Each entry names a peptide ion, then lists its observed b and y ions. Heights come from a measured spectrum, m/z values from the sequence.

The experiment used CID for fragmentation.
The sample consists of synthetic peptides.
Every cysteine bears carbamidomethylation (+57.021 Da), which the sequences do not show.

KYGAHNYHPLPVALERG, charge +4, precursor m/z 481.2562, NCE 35
175.097 1 b3++
181.095 1 y3++
186.433 1 b5+++
224.447 1 b6+++
232.140 1 y2
237.637 2 y4++
273.156 2 y5++
279.145 1 b5++
292.166 1 b2
322.690 1 y6++
336.167 1 b6++
349.187 1 b3
356.839 1 b9+++
361.183 6 y3
363.545 1 y10+++
371.216 100 y7++
394.533 32 b10+++
417.698 1 b7++
417.900 1 y11+++
420.224 1 b4
426.884 7 b11+++
455.914 1 y12+++
459.907 16 b12+++
474.267 8 y4
476.285 1 y9++
486.228 3 b8++
501.600 1 y13+++
521.281 1 b14+++
525.279 1 y14+++
534.754 2 b9++
544.286 1 y15+++
544.814 1 y10++
545.304 20 y5
557.283 1 b5
564.295 1 b15+++
591.296 83 b10++
616.329 1 b16+++
626.346 1 y11++
639.823 1 b11++
644.373 2 y6
671.326 1 b6
683.367 1 y12++
689.357 15 b12++
724.875 11 b13++
741.425 15 y7
751.897 1 y13++
781.417 1 b14++
787.415 1 y14++
834.389 1 b7
845.939 1 b15++
854.509 1 y8
951.562 1 y9
971.448 1 b8
1088.621 1 y10

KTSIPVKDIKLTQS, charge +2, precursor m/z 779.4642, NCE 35
230.150 4 b2
234.108 1 y2
317.182 2 b3
335.156 3 y3
430.266 22 b4
448.240 2 y4
466.774 1 y8++
491.800 1 b9++
527.319 1 b5
555.848 2 b10++
564.835 11 y10++
576.335 15 y5
612.390 9 b11++
621.377 1 y11++
626.387 6 b6
662.914 18 b12++
664.893 14 y12++
689.419 36 y6
715.417 39 y13++
726.943 100 b13++
754.482 13 b7
804.446 11 y7
869.509 24 b8
932.541 11 y8
982.593 16 b9
1031.609 2 y9
1110.688 30 b10
1128.662 97 y10
1223.772 22 b11
1241.746 3 y11
1324.820 10 b12
1328.778 4 y12
1429.826 3 y13

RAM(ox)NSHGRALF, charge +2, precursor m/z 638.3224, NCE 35
228.146 2 b2
288.632 1 b5++
350.207 2 y3
357.161 1 b6++
375.181 3 b3
394.214 1 y7++
451.236 1 y8++
463.722 39 b8++
489.224 4 b4
499.241 25 b9++
506.309 1 y4
524.753 5 y9++
555.783 100 b10++
560.272 5 y10++
563.330 9 y5
576.256 27 b5
700.389 7 y6
713.315 9 b6
770.336 3 b7
787.421 10 y7
901.464 5 y8
997.474 1 b9
1048.499 4 y9
1110.558 2 b10
1119.536 5 y10

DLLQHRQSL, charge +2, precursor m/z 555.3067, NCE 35
219.134 2 y2
229.118 38 b2
252.150 1 y4++
304.164 1 b5++
320.680 6 y5++
342.202 18 b3
347.193 3 y3
382.214 4 b6++
384.709 10 y6++
441.251 77 y7++
446.243 56 b7++
470.261 4 b4
489.759 51 b8++
497.793 100 y8++
503.294 55 y4
607.320 18 b5
640.353 93 y5
763.421 16 b6
768.411 61 y6
881.495 14 y7
891.480 2 b7
978.512 1 b8

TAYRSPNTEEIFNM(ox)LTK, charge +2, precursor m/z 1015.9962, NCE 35
361.245 14 y3
446.220 7 b8++
492.257 36 b4
506.263 3 y8++
508.280 8 y4
510.741 10 b9++
570.784 5 y9++
575.262 8 b10++
579.289 32 b5
621.308 1 y10++
622.323 34 y5
676.341 5 b6
678.329 10 y11++
705.338 40 b12++
769.391 55 y6
770.372 22 y13++
790.384 33 b7
835.878 44 b14++
848.422 20 y14++
882.475 37 y7
891.432 17 b8
892.420 21 b15++
929.954 34 y15++
942.943 47 b16++
1020.474 15 b9
1140.561 11 y9
1149.517 95 b10
1241.608 5 y10
1262.601 100 b11
1355.651 1 y11
1409.670 70 b12
1452.704 22 y12
1523.713 40 b13
1539.736 11 y13
1670.748 10 b14
1783.832 17 b15
1858.900 3 y15
1884.880 8 b16

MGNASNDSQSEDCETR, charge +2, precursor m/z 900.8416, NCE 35
276.167 9 y2
303.112 6 b3
374.149 12 b4
405.209 9 y3
461.181 6 b5
556.220 1 y9++
565.240 77 y4
575.224 6 b6
670.755 2 y11++
680.267 80 y5
690.251 30 b7
714.271 5 y12++
749.789 10 y13++
777.283 7 b8
806.811 17 y14++
809.309 41 y6
835.321 15 y15++
896.341 8 y7
905.342 1 b9
992.374 8 b10
1024.400 34 y8
1111.432 100 y9
1121.416 18 b11
1226.459 58 y10
1236.443 25 b12
1340.502 50 y11
1396.474 5 b13
1427.534 68 y12
1498.571 14 y13
1525.517 11 b14
1612.614 1 y14
1626.564 7 b15

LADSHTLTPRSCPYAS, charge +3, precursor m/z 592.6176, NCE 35
177.087 1 y2
185.128 1 b2
262.627 1 b5++
300.155 1 b3
313.151 1 b6++
340.150 1 y3
369.693 1 b7++
387.187 1 b4
420.217 2 b8++
437.203 3 y4
469.213 2 y8++
519.737 3 y9++
576.279 3 y10++
590.309 1 b11++
597.234 1 y5
625.294 1 b6
670.325 13 b12++
684.266 1 y6
695.333 1 y12++
718.851 2 b13++
738.378 2 b7
796.362 3 y14++
800.383 90 b14++
835.901 100 b15++
839.426 2 b8
840.367 1 y7
936.479 1 b9
937.420 1 y8
1038.467 1 y9
1151.551 1 y10
1179.612 1 b11
1339.642 1 b12

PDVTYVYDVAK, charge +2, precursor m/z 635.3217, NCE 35
213.087 40 b2
218.150 4 y2
298.158 1 y5++
312.155 34 b3
317.218 11 y3
413.203 21 b4
429.224 1 y7++
432.245 14 y4
529.282 1 y9++
576.266 21 b5
595.309 48 y5
675.335 18 b6
694.377 71 y6
838.398 6 b7
857.440 96 y7
953.425 12 b8
958.488 100 y8
1052.494 5 b9
1057.556 51 y9
1123.531 4 b10
1172.583 18 y10

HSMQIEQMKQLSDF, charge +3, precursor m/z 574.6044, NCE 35
166.086 4 y1
225.098 1 b2
242.602 1 b4++
281.113 11 y2
299.144 2 b5++
356.139 1 b3
363.666 7 b6++
368.145 14 y3
369.195 4 y6++
427.695 4 b7++
434.715 1 y7++
481.229 6 y4
484.197 6 b4
493.215 9 b8++
498.745 4 y8++
557.263 16 b9++
563.266 9 y9++
597.281 7 b5
609.288 3 y5
619.808 1 y10++
621.292 9 b10++
677.834 74 b11++
683.837 1 y11++
721.350 47 b12++
726.324 5 b6
737.383 8 y6
749.357 1 y12++
778.863 100 b13++
792.873 1 y13++
854.383 5 b7
868.423 3 y7
985.423 4 b8
996.482 2 y8
1113.518 1 b9
1125.525 1 y9

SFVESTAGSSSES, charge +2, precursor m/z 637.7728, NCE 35
235.092 12 y2
235.108 12 b2
322.124 14 y3
334.176 18 b3
409.157 39 y4
463.219 73 b4
496.189 13 y5
550.251 30 b5
553.210 57 y6
624.247 38 y7
651.298 12 b6
722.336 30 b7
725.295 31 y8
779.357 11 b8
812.327 100 y9
866.389 58 b9
941.369 34 y10
953.421 11 b10
1040.438 9 y11
1040.453 9 b11
1169.496 9 b12
1187.506 1 y12